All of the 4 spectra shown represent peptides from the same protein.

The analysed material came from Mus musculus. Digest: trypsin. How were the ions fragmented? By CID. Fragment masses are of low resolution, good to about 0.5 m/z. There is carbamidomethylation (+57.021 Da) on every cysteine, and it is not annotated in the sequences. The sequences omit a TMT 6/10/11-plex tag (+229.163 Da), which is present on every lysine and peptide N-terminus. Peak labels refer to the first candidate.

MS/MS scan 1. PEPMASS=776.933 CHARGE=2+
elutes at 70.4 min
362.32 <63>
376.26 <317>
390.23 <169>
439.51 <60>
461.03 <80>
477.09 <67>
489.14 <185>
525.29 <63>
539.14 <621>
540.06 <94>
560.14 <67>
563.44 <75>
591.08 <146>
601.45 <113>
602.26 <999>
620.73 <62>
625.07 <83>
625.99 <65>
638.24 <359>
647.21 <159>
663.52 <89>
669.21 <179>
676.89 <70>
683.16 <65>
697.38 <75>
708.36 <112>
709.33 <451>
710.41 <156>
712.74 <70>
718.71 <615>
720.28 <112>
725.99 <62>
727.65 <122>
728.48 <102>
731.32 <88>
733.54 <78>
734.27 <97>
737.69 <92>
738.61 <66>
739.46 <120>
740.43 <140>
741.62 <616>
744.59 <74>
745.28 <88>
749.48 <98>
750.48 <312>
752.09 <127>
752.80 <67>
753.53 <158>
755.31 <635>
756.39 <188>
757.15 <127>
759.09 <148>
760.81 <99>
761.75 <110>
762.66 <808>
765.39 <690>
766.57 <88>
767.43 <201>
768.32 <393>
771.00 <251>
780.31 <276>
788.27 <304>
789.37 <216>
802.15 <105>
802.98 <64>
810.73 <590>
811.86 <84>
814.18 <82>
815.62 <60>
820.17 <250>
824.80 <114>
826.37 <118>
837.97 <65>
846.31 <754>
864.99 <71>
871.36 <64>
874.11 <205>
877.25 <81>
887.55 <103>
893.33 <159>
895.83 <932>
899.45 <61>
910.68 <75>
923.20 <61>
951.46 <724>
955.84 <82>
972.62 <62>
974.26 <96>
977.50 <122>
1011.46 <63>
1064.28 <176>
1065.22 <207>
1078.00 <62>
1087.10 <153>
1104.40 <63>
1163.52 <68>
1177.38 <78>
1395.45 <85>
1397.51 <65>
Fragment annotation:
- y1 +K, 376.26
- y4 +WPE, 788.27
- y5 +Y, 951.46
- y7 +VL, 1163.52
- b1 +C, 390.23
- b2 +V, 489.14
- b4 +LY, 765.39
- y3 or b3, 602.26
- precursor-H2O²⁺, 768.32
- b4 isotope, 766.57
Sequences that fit:
* CVLYWPEK [strong, 95%]

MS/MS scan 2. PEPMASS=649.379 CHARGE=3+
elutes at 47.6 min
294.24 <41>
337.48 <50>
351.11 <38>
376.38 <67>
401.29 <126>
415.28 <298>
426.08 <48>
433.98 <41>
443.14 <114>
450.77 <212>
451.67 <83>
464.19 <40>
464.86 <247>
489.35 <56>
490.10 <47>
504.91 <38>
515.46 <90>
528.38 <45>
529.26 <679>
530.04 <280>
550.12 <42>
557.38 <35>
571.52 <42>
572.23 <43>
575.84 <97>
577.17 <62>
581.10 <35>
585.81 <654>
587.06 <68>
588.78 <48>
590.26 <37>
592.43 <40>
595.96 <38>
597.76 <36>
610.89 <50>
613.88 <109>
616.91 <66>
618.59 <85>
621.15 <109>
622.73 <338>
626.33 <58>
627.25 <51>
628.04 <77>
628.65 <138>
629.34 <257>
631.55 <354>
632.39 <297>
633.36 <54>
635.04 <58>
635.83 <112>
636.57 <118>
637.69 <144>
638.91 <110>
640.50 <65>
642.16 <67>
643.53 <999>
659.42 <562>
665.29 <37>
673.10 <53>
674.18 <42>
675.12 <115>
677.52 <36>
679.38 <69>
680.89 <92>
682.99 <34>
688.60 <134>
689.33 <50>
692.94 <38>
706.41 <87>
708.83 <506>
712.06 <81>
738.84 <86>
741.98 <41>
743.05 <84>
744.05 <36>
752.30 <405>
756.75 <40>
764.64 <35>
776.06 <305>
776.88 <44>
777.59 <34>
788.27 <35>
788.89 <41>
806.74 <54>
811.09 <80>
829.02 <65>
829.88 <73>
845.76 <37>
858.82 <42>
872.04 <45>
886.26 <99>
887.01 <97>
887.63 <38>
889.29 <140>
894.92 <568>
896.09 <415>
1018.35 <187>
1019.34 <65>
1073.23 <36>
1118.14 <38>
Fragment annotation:
- y4, 443.14
- y6 +VS, 629.34
- y7 +F, 776.06
- y8 +L, 889.29
- y9 +E, 1018.35
- b3²⁺ +KNQ, 415.28
- b4²⁺ +V, 464.86
- b5²⁺ +E, 529.26
- b6²⁺ +L, 585.81
- b7²⁺ +F, 659.42
- b8²⁺ +V, 708.83
- b9²⁺ +S, 752.30
- b12²⁺ +PGN, 886.26
- precursor-H2O³⁺, 643.53
- y7 isotope, 776.88
- y9 isotope, 1019.34
Sequences that fit:
* KNQVELFVSPGNR [very strong, 99%]

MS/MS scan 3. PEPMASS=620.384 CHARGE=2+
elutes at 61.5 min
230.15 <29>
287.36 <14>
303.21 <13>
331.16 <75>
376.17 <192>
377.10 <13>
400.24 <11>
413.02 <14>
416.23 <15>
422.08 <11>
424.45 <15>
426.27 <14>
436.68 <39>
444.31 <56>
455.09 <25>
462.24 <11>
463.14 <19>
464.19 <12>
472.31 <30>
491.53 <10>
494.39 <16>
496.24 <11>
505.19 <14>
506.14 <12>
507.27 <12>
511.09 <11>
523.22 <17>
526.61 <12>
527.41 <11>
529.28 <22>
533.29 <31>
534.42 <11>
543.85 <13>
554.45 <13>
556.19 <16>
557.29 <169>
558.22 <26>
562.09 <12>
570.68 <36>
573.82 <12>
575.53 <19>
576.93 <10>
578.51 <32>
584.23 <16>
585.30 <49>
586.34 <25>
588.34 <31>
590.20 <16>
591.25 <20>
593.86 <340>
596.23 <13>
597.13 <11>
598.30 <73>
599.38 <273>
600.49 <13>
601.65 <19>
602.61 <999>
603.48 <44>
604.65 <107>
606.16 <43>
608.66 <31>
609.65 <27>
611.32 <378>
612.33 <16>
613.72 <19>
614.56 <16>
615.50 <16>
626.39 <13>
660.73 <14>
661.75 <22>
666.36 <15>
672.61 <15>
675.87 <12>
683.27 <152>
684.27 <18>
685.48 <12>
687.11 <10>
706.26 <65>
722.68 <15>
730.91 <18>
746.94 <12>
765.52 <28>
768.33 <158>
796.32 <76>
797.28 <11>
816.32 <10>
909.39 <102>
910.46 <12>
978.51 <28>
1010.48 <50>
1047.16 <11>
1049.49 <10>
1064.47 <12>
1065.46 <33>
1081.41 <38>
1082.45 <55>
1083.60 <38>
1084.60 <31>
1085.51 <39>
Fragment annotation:
- y4, 472.31
- y6 +PN, 683.27
- y7 +L, 796.32
- y8 +I, 909.39
- b1 +T, 331.16
- b2 +I, 444.31
- b3 +L, 557.29
- b5 +PN, 768.33
- b7 +PL, 978.51
- b8 +S, 1065.46
- a3, 529.28
- precursor-H2O²⁺, 611.32
- b3 isotope, 558.22
- y6 isotope, 684.27
- y7 isotope, 797.28
- y8 isotope, 910.46
Sequences that fit:
* TILPNPLSR [very strong, 99%]

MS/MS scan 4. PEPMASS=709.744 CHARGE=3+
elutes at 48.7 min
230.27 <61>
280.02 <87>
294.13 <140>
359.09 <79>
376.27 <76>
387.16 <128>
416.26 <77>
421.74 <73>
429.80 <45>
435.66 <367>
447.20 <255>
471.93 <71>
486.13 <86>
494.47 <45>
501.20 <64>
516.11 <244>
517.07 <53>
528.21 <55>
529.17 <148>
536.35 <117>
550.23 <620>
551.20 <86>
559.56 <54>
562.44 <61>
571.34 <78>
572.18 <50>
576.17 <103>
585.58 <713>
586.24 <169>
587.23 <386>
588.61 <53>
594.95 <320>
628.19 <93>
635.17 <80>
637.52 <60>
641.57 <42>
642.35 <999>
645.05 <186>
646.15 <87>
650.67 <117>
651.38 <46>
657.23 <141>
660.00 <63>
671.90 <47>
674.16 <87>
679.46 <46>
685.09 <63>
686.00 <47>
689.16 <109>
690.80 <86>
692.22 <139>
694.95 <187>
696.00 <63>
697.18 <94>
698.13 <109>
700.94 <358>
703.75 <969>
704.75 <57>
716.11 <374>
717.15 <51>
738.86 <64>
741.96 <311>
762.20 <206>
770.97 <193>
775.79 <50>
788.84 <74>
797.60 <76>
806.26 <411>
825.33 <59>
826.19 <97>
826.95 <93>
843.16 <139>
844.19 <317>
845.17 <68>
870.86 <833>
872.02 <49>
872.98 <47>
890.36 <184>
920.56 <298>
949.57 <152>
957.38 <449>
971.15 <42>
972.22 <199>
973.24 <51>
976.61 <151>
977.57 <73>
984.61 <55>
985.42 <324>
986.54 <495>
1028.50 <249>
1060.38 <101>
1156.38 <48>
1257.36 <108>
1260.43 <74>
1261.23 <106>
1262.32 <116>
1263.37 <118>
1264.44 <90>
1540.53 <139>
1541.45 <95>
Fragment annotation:
- y3 +VLR, 387.16
- y4 +E, 516.11
- y5 +E, 645.05
- y6 +A, 716.11
- y7 +Q, 844.19
- y8 +L, 957.38
- y9 +A, 1028.50
- y10 +Q, 1156.38
- y11 +T, 1257.36
- y14 +PGE, 1540.53
- y14²⁺, 770.97
- b1 +K, 587.23
- b1²⁺, 294.13
- b4²⁺ +PGE, 435.66
- b5²⁺ +T, 486.13
- b6²⁺ +Q, 550.23
- b7²⁺ +A, 585.58
- b8²⁺ +L, 642.35
- b10²⁺ +QA, 741.96
- b11²⁺ +E, 806.26
- b12²⁺ +E, 870.86
- b13²⁺ +V, 920.56
- y5-NH3, 628.19
- b9-H2O²⁺, 697.18
- precursor-H2O³⁺, 703.75
- y4 isotope, 517.07
- y5 isotope, 646.15
- y6 isotope, 717.15
- y7 isotope, 845.17
- y14 isotope, 1541.45
Sequences that fit:
* KPGETQALQAEEVLR [very strong, 99%]

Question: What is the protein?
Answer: Receptor-type tyrosine-protein phosphatase R (Ptprr, Q62132).

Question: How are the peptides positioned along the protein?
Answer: KNQVELFVSPGNR (159-171), KPGETQALQAEEVLR (172-186), TILPNPLSR (422-430), CVLYWPEK (500-507).

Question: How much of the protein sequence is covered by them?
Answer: The peptides cover 45 of the 656 residues, i.e. 7%.